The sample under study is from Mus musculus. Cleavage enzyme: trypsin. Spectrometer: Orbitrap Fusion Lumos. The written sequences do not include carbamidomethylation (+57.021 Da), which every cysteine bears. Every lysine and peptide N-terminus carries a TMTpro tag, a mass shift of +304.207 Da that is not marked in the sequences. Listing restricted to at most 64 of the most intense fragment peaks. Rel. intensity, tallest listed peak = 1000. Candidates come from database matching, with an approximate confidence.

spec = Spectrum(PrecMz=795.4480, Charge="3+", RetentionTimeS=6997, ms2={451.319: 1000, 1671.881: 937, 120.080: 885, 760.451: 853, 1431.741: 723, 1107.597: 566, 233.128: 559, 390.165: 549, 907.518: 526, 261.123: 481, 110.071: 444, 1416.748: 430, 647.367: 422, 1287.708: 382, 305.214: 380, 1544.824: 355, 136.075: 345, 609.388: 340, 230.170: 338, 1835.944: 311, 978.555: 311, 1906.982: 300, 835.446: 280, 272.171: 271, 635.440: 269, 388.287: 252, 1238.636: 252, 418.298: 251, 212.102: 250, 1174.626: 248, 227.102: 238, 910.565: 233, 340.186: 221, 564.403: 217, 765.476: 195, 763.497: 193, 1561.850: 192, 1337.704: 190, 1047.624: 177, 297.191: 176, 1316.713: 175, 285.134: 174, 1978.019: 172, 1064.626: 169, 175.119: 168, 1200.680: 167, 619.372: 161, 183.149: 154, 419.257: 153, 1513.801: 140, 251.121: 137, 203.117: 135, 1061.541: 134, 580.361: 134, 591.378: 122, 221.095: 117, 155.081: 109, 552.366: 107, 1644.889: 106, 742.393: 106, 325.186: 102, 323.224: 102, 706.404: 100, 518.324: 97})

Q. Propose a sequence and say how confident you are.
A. NVELFAEMVHFQALK, 99%

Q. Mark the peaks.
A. 451.319 is y1, 564.403 is y2, 635.440 is y3, 763.497 is y4, 910.565 is y5, 1047.624 is y6, 419.257 is b1, 518.324 is b2, 647.367 is b3, 760.451 is b4, 907.518 is b5, 978.555 is b6, 1107.597 is b7, 1238.636 is b8, 1337.704 is b9, 619.372 is a3, 110.071 is H immonium, 120.080 is F immonium, 305.214 is intact tag

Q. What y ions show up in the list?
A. y1, y2, y3, y4, y5 and y6.

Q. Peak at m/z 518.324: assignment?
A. The peak at m/z 518.324 is the ion b2, which here means the first 2 residues (NV), charge 1+.

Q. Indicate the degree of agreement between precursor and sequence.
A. The calculated m/z equals 795.4479; accordingly, the error equals +0.1 ppm.